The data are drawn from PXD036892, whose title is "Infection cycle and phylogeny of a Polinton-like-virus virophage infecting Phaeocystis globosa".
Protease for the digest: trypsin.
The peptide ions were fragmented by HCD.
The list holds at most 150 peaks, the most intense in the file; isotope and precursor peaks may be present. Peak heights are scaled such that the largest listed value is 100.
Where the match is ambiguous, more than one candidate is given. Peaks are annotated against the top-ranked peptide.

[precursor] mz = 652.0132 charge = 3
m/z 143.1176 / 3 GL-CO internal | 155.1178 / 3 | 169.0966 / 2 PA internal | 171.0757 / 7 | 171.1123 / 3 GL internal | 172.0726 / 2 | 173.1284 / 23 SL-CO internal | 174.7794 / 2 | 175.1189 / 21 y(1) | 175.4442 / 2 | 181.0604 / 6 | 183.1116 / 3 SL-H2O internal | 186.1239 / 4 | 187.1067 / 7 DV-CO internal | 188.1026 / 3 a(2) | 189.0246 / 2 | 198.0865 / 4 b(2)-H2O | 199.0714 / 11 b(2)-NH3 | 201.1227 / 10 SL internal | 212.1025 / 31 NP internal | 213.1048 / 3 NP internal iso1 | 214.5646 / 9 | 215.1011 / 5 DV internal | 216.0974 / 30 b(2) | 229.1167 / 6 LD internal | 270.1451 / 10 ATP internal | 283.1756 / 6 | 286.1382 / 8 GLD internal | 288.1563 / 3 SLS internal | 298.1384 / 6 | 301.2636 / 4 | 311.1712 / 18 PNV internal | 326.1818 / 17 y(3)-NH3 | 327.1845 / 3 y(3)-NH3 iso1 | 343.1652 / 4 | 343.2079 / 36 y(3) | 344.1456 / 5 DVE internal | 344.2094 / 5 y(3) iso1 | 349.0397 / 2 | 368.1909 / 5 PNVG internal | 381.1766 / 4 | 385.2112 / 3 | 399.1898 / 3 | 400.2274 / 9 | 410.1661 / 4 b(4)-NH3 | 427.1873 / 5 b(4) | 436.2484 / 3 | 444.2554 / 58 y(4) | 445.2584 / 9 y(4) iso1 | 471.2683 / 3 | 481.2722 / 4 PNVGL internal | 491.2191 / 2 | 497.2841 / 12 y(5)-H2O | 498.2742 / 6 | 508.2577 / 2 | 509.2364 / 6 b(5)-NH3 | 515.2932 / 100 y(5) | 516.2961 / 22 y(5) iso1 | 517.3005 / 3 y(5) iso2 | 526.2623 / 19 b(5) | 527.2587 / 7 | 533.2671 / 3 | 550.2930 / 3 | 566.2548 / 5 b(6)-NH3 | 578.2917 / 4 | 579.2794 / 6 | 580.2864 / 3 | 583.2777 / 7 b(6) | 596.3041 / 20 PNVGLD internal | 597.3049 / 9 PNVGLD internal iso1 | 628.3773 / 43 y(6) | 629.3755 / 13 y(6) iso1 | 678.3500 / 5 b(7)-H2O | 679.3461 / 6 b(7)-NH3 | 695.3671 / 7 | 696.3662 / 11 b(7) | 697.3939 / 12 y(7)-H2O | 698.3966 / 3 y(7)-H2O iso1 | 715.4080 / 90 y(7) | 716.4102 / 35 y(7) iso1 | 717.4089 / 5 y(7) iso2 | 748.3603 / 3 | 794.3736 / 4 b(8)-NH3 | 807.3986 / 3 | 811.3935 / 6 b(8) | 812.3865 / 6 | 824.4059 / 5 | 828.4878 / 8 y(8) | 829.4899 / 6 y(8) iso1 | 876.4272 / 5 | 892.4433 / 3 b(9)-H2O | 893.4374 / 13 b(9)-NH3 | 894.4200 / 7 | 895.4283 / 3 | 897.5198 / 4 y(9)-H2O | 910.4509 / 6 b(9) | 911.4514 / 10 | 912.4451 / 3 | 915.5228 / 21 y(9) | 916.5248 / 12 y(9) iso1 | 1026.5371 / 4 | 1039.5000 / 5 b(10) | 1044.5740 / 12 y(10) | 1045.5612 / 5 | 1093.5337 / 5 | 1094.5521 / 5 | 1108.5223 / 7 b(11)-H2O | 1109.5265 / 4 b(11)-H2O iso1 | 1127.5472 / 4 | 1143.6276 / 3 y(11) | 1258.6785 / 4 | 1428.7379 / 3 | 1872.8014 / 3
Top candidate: TNPNVGLDVESLSLATPAR (99%)
Chemical formula: C83H140N24O30
Mass error: +0.5 ppm
Matched intensity: 82%
Bonds covered: 15 of 18
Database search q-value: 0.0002
Residues the ladder does not order: T1-N2, P3-N4, P17-A18